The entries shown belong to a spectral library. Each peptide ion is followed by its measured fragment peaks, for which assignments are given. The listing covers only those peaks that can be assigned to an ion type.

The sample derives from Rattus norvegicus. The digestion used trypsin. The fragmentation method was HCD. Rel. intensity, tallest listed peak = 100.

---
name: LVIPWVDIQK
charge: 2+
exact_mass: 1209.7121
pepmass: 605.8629
peaks:
  129.1026: 10  # y_1-H2O
  147.1130: 12  # y_1
  159.0917: 6  # Imm-W
  185.1654: 39  # a_2
  213.1600: 89  # b_2
  284.1372: 3  # internal PW
  326.2433: 4  # b_3
  443.2448: 61  # y_7²⁺
  498.2372: 5  # internal PWVD
  499.7864: 20  # y_8²⁺
  503.2841: 6  # y_4
  602.3469: 6  # y_5
  739.3735: 6  # internal PWVDIQ
  788.4335: 10  # y_6
  885.4844: 100  # y_7
  998.5602: 17  # y_8
Est. probability: 99%

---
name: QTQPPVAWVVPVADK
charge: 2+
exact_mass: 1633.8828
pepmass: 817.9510
peaks:
  101.0714: 37  # a_1
  129.1026: 11  # y_1-H2O
  147.1130: 8  # y_1
  212.1035: 13  # b_2-H2O
  230.1136: 15  # b_2
  268.1661: 21  # internal PVA
  294.1810: 7  # internal PPV
  333.1772: 6  # y_3
  340.1617: 35  # b_3-H2O
  341.1480: 10  # b_3-NH3
  358.1726: 22  # b_3
  365.2185: 9  # internal PPVA
  367.2341: 17  # internal VPVA
  529.2979: 50  # y_5
  639.3669: 100  # y_12²⁺
  694.3951: 11  # y_13-H2O²⁺
  694.8860: 8  # y_13-NH3²⁺
  727.4410: 11  # y_7
  808.9420: 32  # parent-H2O²⁺
  913.5156: 17  # y_8
  984.5498: 23  # y_9
  1180.6814: 17  # y_11
  1277.7252: 78  # y_12
Est. probability: 99%

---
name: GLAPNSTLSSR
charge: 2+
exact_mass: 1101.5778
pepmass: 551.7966
peaks:
  143.1181: 16  # a_2
  157.1083: 2  # y_1-H2O
  171.1130: 33  # b_2
  175.1188: 3  # y_1
  212.1037: 9  # internal PN
  242.1501: 12  # b_3
  349.1825: 3  # y_3
  422.2213: 9  # y_8-H2O²⁺
  422.7137: 9  # y_8-NH3²⁺
  431.2258: 100  # y_8²⁺
  458.2326: 2  # y_9-NH3²⁺
  462.2708: 10  # y_4
  466.7432: 22  # y_9²⁺
  563.3134: 7  # y_5
  650.3464: 17  # y_6
  764.3923: 17  # y_7
  844.4222: 2  # y_8-NH3
  861.4439: 61  # y_8
  932.4752: 9  # y_9
Est. probability: 99%

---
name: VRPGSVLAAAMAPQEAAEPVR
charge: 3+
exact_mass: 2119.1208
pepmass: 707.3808
peaks:
  104.0532: 15  # Imm-M
  120.0810: 4  # b_2-NH3²⁺
  157.1340: 6  # internal LA-CO
  175.1198: 6  # y_1
  185.1293: 5  # internal LA
  186.1239: 3  # y_3²⁺
  203.0855: 3  # internal AM
  214.1182: 3  # internal AAA
  226.1190: 10  # internal PQ
  355.1628: 6  # internal PQE
  355.2257: 4  # b_7²⁺
  371.2397: 13  # y_3
  390.7401: 20  # b_8²⁺
  426.1992: 4  # internal APQE
  426.2582: 44  # b_9²⁺
  461.7774: 42  # b_10²⁺
  490.2452: 6  # y_9-NH3²⁺
  498.7598: 64  # y_9²⁺
  500.2818: 8  # y_4
  527.3017: 9  # b_11²⁺
  534.2787: 9  # y_10²⁺
  562.8154: 6  # b_12²⁺
  571.3200: 9  # y_5
  596.3484: 3  # b_6
  626.2779: 3  # internal PQEAAE
  642.3574: 15  # y_6
  771.3999: 16  # y_7
  780.4751: 8  # b_8
  851.5162: 11  # b_9
  899.4626: 7  # y_8
  922.5467: 44  # b_10
  996.5117: 100  # y_9
  1053.5905: 12  # b_11
  1067.5524: 16  # y_10
  1096.6338: 7  # a_12
  1124.6243: 36  # b_12
  1198.5820: 8  # y_11
  1269.6169: 3  # y_12
Est. probability: 99%